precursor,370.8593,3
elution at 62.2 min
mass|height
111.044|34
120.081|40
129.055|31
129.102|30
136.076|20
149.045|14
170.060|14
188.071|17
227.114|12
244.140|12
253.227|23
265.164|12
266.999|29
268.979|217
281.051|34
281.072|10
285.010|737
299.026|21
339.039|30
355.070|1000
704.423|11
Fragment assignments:
| m/z | ion |
|---|---|
| 120.081 | Imm-F |
| 227.114 | b2-NH3 |
| 244.140 | b2 |
Sequence: SRFEEAMKL, tentative
Precursor neutral mass: 1109.556 Da

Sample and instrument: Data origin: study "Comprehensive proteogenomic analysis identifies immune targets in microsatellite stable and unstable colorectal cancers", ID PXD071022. The biological material was derived from Homo sapiens. Was there a digestion step? No, the peptides were measured without protease treatment. What were the spectra measured on? Orbitrap Ascend.